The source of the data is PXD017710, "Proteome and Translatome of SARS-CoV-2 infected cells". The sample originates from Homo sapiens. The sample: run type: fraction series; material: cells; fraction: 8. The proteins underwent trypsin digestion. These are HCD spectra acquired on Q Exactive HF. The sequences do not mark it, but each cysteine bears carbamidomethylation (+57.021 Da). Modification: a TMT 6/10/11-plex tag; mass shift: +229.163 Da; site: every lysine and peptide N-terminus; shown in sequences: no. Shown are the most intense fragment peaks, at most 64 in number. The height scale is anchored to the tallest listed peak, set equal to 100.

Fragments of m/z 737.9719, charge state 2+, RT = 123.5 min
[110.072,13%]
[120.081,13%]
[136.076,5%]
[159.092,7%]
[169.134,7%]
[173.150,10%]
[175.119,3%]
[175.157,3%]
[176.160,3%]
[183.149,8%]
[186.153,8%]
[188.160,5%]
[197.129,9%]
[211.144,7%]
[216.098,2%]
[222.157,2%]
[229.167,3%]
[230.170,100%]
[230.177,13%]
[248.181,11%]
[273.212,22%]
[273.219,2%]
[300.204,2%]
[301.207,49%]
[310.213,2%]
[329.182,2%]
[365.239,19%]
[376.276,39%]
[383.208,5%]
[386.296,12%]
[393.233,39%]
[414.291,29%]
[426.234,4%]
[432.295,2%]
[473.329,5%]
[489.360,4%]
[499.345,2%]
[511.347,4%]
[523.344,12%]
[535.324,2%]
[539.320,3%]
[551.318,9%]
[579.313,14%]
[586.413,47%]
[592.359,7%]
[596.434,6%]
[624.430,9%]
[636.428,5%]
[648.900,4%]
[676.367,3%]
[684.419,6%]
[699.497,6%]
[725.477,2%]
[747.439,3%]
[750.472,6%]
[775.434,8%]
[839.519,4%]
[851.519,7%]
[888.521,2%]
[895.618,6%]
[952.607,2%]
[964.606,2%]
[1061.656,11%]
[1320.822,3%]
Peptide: ALPLTNLFK - 99%
Monoisotopic mass: 1473.9325 Da
Precursor error: -2.2 ppm
Explained intensity: 52%
Bonds covered: 8 of 8
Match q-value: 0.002
Species: Homo sapiens
Order not shown by the fragments: none
Interpreted peaks:
230.170: intact tag
301.207: b1
376.276: y1
414.291: b2
273.212: a1
120.081: immonium F
386.296: a2
523.344: y2
1061.656: y7
624.430: b4
851.519: y5
596.434: a4
750.472: y4
636.428: y3
839.519: b6
511.347: b3
426.234: PLTN internal
539.320: PLTNL internal
725.477: b5
329.182: LTN internal
964.606: y6
952.607: b7